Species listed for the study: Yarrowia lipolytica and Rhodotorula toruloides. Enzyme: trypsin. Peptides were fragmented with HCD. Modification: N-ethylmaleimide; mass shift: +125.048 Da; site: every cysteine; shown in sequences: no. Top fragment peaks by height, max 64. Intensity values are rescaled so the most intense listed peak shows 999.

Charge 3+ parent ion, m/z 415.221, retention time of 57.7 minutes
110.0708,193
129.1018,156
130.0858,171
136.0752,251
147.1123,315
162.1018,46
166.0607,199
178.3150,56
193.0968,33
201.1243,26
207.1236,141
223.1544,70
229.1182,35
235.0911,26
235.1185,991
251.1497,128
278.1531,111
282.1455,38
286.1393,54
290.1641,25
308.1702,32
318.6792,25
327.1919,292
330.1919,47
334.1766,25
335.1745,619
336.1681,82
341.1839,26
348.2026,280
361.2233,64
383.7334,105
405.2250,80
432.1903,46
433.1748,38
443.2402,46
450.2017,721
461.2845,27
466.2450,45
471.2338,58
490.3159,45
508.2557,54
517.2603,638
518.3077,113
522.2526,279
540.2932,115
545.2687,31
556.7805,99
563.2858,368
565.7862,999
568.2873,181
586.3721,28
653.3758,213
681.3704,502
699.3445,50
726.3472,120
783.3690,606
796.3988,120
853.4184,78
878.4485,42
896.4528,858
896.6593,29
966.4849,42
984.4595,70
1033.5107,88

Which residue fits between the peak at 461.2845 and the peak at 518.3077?
Taking the difference yields 57.0232, in agreement with glycine (G), residue mass 57.0215.

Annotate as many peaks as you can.
110.07 (immonium H) | 129.10 (y1-H2O+) | 130.09 (y1-NH3+) | 136.08 (immonium Y) | 147.11 (y1+) | 201.12 (internal LD-CO) | 207.12 (internal PH-CO) | 223.15 (internal HL-CO) | 229.12 (internal LD) | 235.12 (internal PH) | 251.15 (internal HL) | 278.15 (y2+) | 282.15 (y5++) | 286.14 (internal LDG) | 308.17 (internal HLG) | 330.19 (b3-H2O+) | 334.18 (internal LGY) | 335.17 (y3+) | 348.20 (b3+) | 405.23 (internal PHLG) | 432.19 (y4-H2O+) | 433.17 (y4-NH3+) | 450.20 (y4+) | 461.28 (b4+) | 471.23 (internal HLGY) | 490.32 (a5+) | 508.26 (y9-H2O++) | 517.26 (y9++) | 518.31 (b5+) | 545.27 (y5-H2O+) | 556.78 (y10-H2O++) | 563.29 (y5+) | 565.79 (y10++) | 568.29 (internal PHLGY) | 653.38 (a6+) | 681.37 (b6+) | 726.35 (y6+) | 783.37 (y7+) | 878.45 (y8-H2O+) | 896.45 (y8+) | 1033.51 (y9+)

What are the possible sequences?
LPHLGYLDGMK, firm, 99%

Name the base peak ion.
The peak at m/z 565.7862 is y10++: the last 10 residues (PHLGYLDGMK), charge 2+.

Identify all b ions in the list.
b3, b4, b5 and b6.

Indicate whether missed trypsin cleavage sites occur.
Count: 0.

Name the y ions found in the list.
y1, y2, y3, y4, y5, y6, y7, y8, y9 and y10.